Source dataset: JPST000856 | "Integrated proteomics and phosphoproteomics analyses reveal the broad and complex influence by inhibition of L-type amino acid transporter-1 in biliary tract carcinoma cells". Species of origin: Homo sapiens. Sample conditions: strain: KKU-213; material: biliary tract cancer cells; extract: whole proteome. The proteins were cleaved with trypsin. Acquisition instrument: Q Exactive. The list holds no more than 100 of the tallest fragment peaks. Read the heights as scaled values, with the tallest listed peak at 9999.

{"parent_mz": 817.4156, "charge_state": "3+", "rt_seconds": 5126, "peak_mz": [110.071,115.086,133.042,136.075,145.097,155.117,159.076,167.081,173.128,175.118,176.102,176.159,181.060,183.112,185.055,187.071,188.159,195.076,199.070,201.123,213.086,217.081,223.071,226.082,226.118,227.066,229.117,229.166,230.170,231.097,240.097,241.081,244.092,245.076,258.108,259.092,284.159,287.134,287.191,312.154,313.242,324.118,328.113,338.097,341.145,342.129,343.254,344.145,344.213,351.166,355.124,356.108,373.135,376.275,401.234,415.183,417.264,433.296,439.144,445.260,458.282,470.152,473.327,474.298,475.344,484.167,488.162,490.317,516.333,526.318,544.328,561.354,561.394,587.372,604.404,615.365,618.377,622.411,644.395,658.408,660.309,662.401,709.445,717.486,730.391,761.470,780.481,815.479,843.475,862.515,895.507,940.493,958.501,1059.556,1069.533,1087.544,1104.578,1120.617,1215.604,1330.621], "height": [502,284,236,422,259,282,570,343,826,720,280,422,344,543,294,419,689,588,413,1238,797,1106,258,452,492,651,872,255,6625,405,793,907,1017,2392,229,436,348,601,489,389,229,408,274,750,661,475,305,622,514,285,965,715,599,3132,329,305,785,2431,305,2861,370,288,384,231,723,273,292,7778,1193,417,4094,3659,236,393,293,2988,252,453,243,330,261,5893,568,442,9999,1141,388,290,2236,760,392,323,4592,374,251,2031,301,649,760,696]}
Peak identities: {"376.275": "y1 +K(+229.16)", "433.296": "y2 +G", "490.317": "y3 +G", "561.354": "y4 +A", "662.401": "y5 +T", "761.470": "y6 +V", "862.515": "y7 +T", "287.191": "b1 +(+229.16)-G", "344.213": "b2 +G", "445.260": "b3 +T", "544.328": "b4 +V", "615.365": "b5 +A", "730.391": "b6 +D", "843.475": "b7 +L", "958.501": "b8 +D", "1087.544": "b9 +E", "1215.604": "b10 +Q", "1330.621": "b11 +D", "644.395": "y5-H2O", "526.318": "b4-H2O", "940.493": "b8-H2O", "1069.533": "b9-H2O", "417.264": "a3", "516.333": "a4", "587.372": "a5", "815.479": "a7", "1059.556": "a9", "159.076": "GT internal", "173.128": "TV-CO internal", "183.112": "TV-H2O internal", "187.071": "AD internal", "201.123": "TV internal", "213.086": "ET-H2O internal", "217.081": "DE-CO internal", "227.066": "DE-H2O internal", "229.117": "DL internal", "231.097": "ET internal", "240.097": "EQ-H2O internal", "241.081": "EE-H2O internal", "244.092": "QD internal", "245.076": "DE internal", "258.108": "EQ internal", "259.092": "EE internal", "287.134": "TAGG internal", "344.145": "DLD internal", "355.124": "DEQ-H2O internal", "373.135": "DEQ internal", "415.183": "ADLD internal", "488.162": "DEQD internal", "230.170": "intact tag"}
Top hit: (+229.16)-GGTVADLDEQDEETVTAGGK(+229.16)
P(correct): 0.99
Close rivals: none
Chemical formula: C96[13C]8H170N24[15N]2O41; Monoisotopic mass: 2449.2226 Da; From protein: SWI/SNF complex subunit SMARCC1 (SMARCC1, Q92922); Precursor neutral mass: 2449.225 Da; Order not shown by the fragments: none